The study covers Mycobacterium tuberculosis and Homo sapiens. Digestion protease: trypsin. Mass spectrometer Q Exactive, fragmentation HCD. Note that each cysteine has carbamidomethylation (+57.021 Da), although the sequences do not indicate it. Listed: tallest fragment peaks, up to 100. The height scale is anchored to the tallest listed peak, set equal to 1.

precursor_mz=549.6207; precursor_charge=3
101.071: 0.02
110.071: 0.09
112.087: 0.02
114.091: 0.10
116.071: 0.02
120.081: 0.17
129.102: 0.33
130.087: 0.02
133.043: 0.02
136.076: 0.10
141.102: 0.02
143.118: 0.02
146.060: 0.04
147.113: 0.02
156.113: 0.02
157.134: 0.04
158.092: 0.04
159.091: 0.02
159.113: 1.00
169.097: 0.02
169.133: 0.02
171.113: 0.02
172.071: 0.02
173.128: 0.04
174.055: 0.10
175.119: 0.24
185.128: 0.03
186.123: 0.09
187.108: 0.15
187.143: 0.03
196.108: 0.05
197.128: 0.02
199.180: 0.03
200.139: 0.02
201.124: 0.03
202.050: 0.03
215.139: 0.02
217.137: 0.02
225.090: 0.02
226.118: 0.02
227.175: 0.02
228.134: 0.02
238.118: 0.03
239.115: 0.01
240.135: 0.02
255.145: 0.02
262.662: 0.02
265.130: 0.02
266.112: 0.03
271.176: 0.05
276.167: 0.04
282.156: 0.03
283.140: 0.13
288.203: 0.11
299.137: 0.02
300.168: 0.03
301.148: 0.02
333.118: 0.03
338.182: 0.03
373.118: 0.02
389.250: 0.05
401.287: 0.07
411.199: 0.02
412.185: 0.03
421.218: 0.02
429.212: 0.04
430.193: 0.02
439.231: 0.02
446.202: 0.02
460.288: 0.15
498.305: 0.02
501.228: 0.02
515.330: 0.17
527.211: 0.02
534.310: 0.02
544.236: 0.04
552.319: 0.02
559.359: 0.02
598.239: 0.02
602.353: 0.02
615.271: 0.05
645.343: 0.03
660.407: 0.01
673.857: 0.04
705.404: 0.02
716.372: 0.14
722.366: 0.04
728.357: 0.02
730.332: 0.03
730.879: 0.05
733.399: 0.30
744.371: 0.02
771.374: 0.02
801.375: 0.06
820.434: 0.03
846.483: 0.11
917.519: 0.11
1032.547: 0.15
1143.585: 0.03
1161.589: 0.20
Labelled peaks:
m/z 175.119: y1 +R
m/z 288.203: y2 +L
m/z 401.287: y3 +L
m/z 515.330: y4 +N
m/z 733.399: y5 +W[Dioxidation]
m/z 846.483: y6 +I
m/z 917.519: y7 +A
m/z 1032.547: y8 +D
m/z 1161.589: y9 +E
m/z 645.343: y10++ +K
m/z 673.857: y11++ +G
m/z 730.879: y12++ +N
m/z 187.108: b2 +SV
m/z 301.148: b3 +N
m/z 730.332: b7
m/z 801.375: b8 +A
m/z 158.092: y1-NH3
m/z 271.176: y2-NH3
m/z 498.305: y4-NH3
m/z 716.372: y5-NH3
m/z 1143.585: y9-H2O
m/z 722.366: y12-NH3++
m/z 169.097: b2-H2O
m/z 283.140: b3-H2O
m/z 615.271: b11-NH3++
m/z 728.357: b13-NH3++
m/z 159.113: a2
m/z 157.134: int(AI-CO)
m/z 172.071: int(NG)
m/z 185.128: int(AI)
m/z 186.123: int(GK)
m/z 199.180: int(LL-CO)
m/z 200.139: int(NL-CO)
m/z 227.175: int(LL)
m/z 228.134: int(NL)
m/z 300.168: int(NGK)
m/z 333.118: int(W[Dioxidation]N)
m/z 429.212: int(NGKE)
m/z 430.193: int(GKED)
m/z 446.202: int(IW[Dioxidation]N)
m/z 112.087: immonium R-NH3
m/z 159.091: immonium W
Interpretation: SVNGKEDAIW[Dioxidation]NLLR
Confidence: very likely
Could also be: none in contention
Formula: C71H115N21O24
Mass error: -1.3 ppm
Explained intensity: 63%
Cleavages seen: 12 of 13
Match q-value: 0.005
Protein: Lactotransferrin (LTF, P02788)
Location: 278-291
Protein's organism: Homo sapiens